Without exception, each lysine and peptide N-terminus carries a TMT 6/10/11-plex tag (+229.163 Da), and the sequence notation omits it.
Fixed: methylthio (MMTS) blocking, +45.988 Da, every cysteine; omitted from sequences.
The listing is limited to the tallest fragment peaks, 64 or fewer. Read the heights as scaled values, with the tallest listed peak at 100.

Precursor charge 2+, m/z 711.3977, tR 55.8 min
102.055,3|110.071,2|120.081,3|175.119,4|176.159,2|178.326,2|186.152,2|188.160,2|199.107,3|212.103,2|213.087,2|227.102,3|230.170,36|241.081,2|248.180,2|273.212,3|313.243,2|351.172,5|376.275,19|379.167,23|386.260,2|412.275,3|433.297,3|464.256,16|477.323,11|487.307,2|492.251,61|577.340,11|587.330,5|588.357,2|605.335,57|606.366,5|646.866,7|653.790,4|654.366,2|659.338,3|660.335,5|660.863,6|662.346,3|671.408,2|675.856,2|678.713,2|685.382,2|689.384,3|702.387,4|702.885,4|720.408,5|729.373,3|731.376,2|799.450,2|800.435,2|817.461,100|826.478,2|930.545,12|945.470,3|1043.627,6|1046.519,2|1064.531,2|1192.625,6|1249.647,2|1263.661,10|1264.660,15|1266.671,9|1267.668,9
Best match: CIIPNETK
ID confidence: weak, 50%
Other possibilities: CLIPNETK [weak, 50%]
The sequence fits with Ile and with Leu.
Neutral mass: 1420.781 Da
Marked peaks under the best match:
- 102.055: immonium E
- 212.103: internal PN
- 230.170: cleaved tag
- 351.172: a1
- 376.275: y1
- 379.167: b1
- 464.256: a2
- 477.323: y2
- 492.251: b2
- 577.340: a3
- 587.330: b3-18
- 588.357: y3-18
- 605.335: b3
- 606.366: y3
- 702.387: b4
- 702.885: precursor-17^2
- 720.408: y4
- 799.450: y5-18
- 800.435: y5-17
- 817.461: y5
- 930.545: y6
- 945.470: b6
- 1043.627: y7
- 1046.519: b7

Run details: The sample derives from Mus musculus. Sample conditions: strain: C57BL/6J; material: quadriceps muscle; extract: TiO2 phosphopeptide enrichment (acetyl-lysine flow-through); sex: female; mixed groups: young, aged, aged + Corylin, pooled reference. The peptides result from digestion with trypsin. Note that the instrument was Orbitrap Fusion Lumos.